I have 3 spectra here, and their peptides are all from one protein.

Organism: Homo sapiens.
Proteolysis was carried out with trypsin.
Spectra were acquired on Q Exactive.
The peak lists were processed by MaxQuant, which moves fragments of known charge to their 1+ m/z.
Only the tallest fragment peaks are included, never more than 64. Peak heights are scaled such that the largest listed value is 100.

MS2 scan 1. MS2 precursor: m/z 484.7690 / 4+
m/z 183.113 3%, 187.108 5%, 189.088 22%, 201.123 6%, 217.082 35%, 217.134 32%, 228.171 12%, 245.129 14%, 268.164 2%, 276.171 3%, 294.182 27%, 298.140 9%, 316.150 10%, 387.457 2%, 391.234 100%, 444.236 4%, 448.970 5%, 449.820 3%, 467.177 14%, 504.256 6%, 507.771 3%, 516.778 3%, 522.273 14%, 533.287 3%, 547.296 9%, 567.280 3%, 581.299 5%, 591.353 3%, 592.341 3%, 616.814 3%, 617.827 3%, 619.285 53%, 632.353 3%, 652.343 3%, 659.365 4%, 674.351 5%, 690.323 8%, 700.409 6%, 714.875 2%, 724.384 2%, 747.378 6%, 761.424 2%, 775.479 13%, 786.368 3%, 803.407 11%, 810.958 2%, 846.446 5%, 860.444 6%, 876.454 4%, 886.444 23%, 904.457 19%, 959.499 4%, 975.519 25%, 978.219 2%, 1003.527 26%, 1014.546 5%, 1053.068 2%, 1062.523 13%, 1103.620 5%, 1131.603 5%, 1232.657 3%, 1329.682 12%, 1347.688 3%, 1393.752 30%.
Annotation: y2 (294.182); y3 (391.234); y5 (591.353); y7 (775.479); y12 (1393.752); y13(2+) (761.424); y14(2+) (810.958); b2 (187.108); b3 (316.150); b10(2+) (581.299); b11(2+) (616.814); y2-H2O (276.171); b3-H2O (298.140); b13-H2O(2+) (714.875); int. PSYR (504.256); int. PSYRN(deam) (619.285); int. PSYRN(deam)A (690.323)
Possible peptides:
1. VSEVKPSYRN(deam)AITVPFK, probability 0.95

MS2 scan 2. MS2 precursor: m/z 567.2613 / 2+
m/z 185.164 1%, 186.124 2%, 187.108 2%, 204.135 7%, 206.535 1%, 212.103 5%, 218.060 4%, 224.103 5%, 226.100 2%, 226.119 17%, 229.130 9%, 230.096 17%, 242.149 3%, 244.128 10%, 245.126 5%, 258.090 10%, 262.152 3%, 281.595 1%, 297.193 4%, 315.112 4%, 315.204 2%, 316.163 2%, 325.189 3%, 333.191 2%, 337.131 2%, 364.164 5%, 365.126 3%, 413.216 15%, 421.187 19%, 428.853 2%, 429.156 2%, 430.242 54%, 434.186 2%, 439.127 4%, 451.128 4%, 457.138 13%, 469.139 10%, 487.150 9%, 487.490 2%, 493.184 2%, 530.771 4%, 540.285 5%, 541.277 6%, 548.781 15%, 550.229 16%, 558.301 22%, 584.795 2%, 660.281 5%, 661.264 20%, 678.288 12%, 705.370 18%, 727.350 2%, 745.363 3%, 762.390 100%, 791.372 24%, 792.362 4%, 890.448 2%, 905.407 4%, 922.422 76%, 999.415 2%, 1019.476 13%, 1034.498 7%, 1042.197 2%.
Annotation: y2 (262.152); y3 (333.191); y4 (430.242); y5 (558.301); y6 (705.370); y7 (762.390); y8 (922.422); y9 (1019.476); b3 (212.103); b5 (429.156); y2-NH3 (245.126); y3-NH3 (316.163); y4-NH3 (413.216); y5-H2O (540.285); y5-NH3 (541.277); y7-NH3 (745.363); int. C(cam)G (218.060); int. QP (226.119); int. PC(cam)-CO (230.096); int. PC(cam) (258.090); int. GPC(cam) (315.112); int. C(cam)GF (365.126); int. C(cam)GFQ (493.184)
Possible peptides:
1. GGPC(cam)GFQPASR, probability 0.99

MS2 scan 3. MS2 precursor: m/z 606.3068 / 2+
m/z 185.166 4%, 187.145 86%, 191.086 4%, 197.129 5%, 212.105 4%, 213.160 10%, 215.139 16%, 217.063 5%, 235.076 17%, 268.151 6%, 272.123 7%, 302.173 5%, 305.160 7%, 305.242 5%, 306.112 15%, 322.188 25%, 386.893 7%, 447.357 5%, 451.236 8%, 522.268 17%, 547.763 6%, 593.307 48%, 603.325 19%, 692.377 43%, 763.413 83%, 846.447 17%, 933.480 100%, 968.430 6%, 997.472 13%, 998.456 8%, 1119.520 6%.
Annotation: y2 (322.188); y3 (451.236); y4 (522.268); y5 (593.307); y6 (692.377); y7 (763.413); y9 (997.472); b2 (215.139); b3 (302.173); y2-NH3 (305.160); y8-CH4SO (846.447); y9-CH4SO (933.480); b2-H2O (197.129); a2 (187.145); int. SM(ox)-H2O (217.063); int. SM(ox) (235.076); int. SM(ox)A (306.112)
Possible peptides:
1. TLSM(ox)AVAAEFR, probability 0.99

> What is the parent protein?
Transcriptional regulator protein Pur-beta (PURB, Q96QR8).

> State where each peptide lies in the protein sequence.
GGPCGFQPASR (14-24), TLSMAVAAEFR (74-84), VSEVKPSYRNAITVPFK (247-263).

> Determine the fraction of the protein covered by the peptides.
Out of 312 residues, 39; that is 12%.